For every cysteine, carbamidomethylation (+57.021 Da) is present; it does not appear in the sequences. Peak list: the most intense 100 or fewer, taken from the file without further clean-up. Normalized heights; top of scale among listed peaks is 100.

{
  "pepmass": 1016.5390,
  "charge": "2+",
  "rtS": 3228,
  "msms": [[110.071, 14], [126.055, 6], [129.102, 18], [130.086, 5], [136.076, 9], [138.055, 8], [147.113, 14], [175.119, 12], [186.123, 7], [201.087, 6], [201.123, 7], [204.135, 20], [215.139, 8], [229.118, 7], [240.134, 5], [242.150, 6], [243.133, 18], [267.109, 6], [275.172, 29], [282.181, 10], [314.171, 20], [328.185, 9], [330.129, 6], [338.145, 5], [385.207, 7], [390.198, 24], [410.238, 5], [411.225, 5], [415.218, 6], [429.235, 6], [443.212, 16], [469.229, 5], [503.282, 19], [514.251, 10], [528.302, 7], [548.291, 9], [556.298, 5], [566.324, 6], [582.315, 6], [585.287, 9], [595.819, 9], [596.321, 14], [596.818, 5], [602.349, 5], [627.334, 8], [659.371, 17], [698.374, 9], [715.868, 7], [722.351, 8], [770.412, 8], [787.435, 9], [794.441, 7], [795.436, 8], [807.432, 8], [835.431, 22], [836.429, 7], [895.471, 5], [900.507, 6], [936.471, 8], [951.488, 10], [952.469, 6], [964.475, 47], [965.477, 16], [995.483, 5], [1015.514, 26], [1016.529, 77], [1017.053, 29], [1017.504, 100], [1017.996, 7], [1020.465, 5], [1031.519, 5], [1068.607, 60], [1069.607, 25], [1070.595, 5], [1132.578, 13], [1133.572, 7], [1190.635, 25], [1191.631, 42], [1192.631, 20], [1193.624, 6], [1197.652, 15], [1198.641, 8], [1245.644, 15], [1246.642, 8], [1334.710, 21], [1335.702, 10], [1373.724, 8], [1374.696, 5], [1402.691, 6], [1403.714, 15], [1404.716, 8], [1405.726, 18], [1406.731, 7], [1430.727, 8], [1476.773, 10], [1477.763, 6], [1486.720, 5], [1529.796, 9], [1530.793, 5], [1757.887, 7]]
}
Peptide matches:
#1 LEAELAAHEPAIQGVLDAGK | 0.99
Elemental formula: C89H146N24O30
Matched intensity: 58%
Cleavages seen: 17 of 19
Source protein: Spectrin alpha chain, non-erythrocytic 1 (SPTAN1, G1T346)
Taxon: Oryctolagus cuniculus
Stretches of unproven order: L1-E2, P10-A11
Peak annotations: y11 (1068.607), b9 (964.475), y3 (275.172), y11 M+1 (1069.607), y4 (390.198), b8 (835.431), y13 (1334.710), y2 (204.135), b3 (314.171), y5 (503.282), y1-18 (129.102), y14 (1405.726), b2 (243.133), y7 (659.371), b4 (443.212), b9 M+1 (965.477), b12 (1245.644), y12 (1197.652), imm(H) (110.071), y1 (147.113), b11 (1132.578), y15 (1476.773), y13 M+1 (1335.702), y19-17^2 (951.488), internal PAI (282.181), y8 (787.435), b15 (1529.796), internal VLD (328.185), b7 (698.374), b12 M+1 (1246.642), b13 (1373.724), a8 (807.432), b14 (1430.727), y8-17 (770.412), a2 (215.139), b6 (627.334), y16^2 (795.436), internal LD (229.118), internal AELA (385.207), b8 M+1 (836.429), a5 (528.302), internal LD-28 (201.123), y14 M+1 (1406.731), y2-18 (186.123), b14^2 (715.868), b17 (1757.887), b11 M+1 (1133.572), a4 (415.218), internal HE (267.109), internal IQ (242.150), internal EAE (330.129), y9 (900.507), internal EA (201.087), b15 M+1 (1530.793), internal EPAI (411.225), b5 (556.298), y18^2 (895.471), y1-17 (130.086), y6 (602.349), internal AHE (338.145), internal PAIQ (410.238)

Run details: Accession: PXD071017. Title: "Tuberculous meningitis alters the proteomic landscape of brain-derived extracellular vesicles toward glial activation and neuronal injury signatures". Biological source: Oryctolagus cuniculus. Digested with trypsin. Acquisition was done on Orbitrap Exploris 240.